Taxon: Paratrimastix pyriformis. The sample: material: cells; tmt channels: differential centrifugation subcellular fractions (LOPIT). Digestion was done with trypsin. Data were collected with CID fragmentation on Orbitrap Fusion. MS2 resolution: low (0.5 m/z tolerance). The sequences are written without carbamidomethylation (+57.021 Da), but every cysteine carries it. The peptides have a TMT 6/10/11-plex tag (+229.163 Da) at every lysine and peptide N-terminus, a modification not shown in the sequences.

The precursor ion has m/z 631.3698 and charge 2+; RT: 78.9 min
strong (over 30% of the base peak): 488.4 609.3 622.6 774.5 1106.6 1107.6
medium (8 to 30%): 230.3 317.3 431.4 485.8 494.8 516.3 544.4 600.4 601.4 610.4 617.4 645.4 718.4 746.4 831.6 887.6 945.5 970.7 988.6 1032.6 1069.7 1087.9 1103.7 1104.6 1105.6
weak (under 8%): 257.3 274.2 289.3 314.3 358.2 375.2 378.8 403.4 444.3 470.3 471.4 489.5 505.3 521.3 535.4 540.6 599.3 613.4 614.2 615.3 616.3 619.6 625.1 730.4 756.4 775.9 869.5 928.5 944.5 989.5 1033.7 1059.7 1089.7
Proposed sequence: SNLTELTVR
Certainty: 0.99
Formula: C51[13C]4H97N14[15N]O18 | Theoretical neutral mass: 1260.7241 Da | Matched intensity: 57% | Backbone bonds with an ion: 7 of 8 | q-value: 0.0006 | Protein match: Polypyrimidine tract-binding protein 3 (PAPYR_406, A0ABQ8UZY9) | Position in protein: 189-197 | Observed mass: 1260.725 Da | Specificity: one end was not made by the enzyme | Order taken from the database: V8-R9
Marked peaks: 257.3 [y2-NH3] | 274.2 [y2] | 289.3 [a1] | 317.3 [b1] | 358.2 [y3-NH3] | 375.2 [y3] | 403.4 [a2] | 431.4 [b2] | 470.3 [y4-H2O] | 471.4 [y4-NH3] | 488.4 [y4] | 489.5 [y4 M+1] | 516.3 [a3] | 544.4 [b3] | 599.3 [y5-H2O] | 600.4 [y5-NH3] | 617.4 [y5] | 622.6 [precursor-H2O^2+] | 645.4 [b4] | 718.4 [y6] | 746.4 [a5] | 756.4 [b5-H2O] | 774.5 [b5] | 831.6 [y7] | 869.5 [b6-H2O] | 887.6 [b6] | 928.5 [y8-NH3] | 945.5 [y8] | 988.6 [b7] | 989.5 [b7 M+1] | 1059.7 [a8] | 1069.7 [b8-H2O]